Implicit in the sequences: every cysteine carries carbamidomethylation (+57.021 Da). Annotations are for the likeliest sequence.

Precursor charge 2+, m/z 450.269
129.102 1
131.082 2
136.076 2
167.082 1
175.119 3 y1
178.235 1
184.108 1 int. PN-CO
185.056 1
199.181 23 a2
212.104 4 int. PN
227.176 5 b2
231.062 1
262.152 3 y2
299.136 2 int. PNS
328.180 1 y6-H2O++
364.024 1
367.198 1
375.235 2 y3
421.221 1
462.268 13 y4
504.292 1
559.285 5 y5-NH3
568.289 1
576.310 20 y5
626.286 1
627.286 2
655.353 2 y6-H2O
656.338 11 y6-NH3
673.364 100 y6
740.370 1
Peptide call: IIPNSISR - 99%
PTMs: none | Formula: C39H70N12O12 | Backbone bonds with an ion: 6 of 7 | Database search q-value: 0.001 | Neutral mass: 898.523 Da | Order not shown by the fragments: none

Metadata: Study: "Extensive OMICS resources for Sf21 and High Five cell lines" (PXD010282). Species listed for the study: Spodoptera frugiperda and Trichoplusia ni. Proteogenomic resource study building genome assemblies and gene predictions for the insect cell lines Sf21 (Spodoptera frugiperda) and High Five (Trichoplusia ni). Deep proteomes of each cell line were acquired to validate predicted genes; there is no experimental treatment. Experimental condition: strain: High Five; material: cells; extract: tryptic peptides, high pH reversed-phase prefractionated; method: MaxQuant Andromeda peak list, HCD FTMS. Proteins were proteolysed with trypsin. Processing: isotope clusters collapsed and converted to charge 1; other peaks left as measured.